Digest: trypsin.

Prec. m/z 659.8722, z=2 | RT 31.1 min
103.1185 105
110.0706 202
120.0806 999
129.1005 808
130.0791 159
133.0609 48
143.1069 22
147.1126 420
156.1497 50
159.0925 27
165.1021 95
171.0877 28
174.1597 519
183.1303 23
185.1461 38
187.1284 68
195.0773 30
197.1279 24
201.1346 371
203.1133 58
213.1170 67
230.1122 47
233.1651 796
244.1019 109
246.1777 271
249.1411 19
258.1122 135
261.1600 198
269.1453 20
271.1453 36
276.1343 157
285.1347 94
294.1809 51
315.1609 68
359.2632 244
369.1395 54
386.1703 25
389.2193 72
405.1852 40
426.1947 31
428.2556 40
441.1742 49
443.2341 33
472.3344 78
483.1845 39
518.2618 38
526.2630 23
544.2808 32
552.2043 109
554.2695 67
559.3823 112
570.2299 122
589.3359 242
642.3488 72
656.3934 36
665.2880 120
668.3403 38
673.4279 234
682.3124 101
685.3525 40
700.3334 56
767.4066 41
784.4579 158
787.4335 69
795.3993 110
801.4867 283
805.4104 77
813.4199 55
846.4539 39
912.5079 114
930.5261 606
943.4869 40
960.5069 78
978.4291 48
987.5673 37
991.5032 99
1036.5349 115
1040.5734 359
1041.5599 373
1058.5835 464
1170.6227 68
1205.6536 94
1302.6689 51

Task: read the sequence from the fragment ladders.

The precursor m/z of 659.8722 at charge 2+ translates to a neutral mass of 1317.730 Da.

y-ion series, C-terminus onward, starting at 19.018 (water plus a proton):
y1 147.1126: +128.0948 = K
y3 359.2632: +212.1506 = a gap that may be L/I + V (this step gives no order)
y5 559.3823: +200.1191 = a gap that may be L/I + S, or T + V (this step gives no order)
y6 673.4279: +114.0456 = N
y7 801.4867: +128.0588 = Q
y8 930.5261: +129.0394 = E
y9 1058.5835: +128.0574 = Q
y10 1205.6536: +147.0701 = F
From the final y ion to the full peptide (MH+): 113.08 = L/I

With a proton (1.007) as the starting point, the b ladder from the N-terminus reads:
b2 261.1600: +260.1527 = a gap that may be F + L/I (this step gives no order)
b3 389.2193: +128.0593 = Q
b4 518.2618: +129.0425 = E

Sequence with mass gaps: LFQEQN[gap 200.1191][gap 212.1506]K. Read L as L or I.

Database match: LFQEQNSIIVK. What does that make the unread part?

Gap 200.1191 -> SI (200.116)
Gap 212.1506 -> IV (212.152)
Calculated mass 1317.729 Da; observed 1317.730 Da.

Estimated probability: 0.99
Ion assignments:
* 147.11 = y1
* 359.26 = y3
* 559.38 = y5
* 673.43 = y6
* 801.49 = y7
* 930.53 = y8
* 1058.58 = y9
* 1205.65 = y10
* 261.16 = b2
* 389.22 = b3
* 518.26 = b4
* 656.39 = y6-NH3
* 784.46 = y7-NH3
* 912.51 = y8-H2O
* 1040.57 = y9-H2O
* 1041.56 = y9-NH3
* 233.17 = a2
* 276.13 = internal FQ
* 386.17 = internal QEQ
* 120.08 = immonium F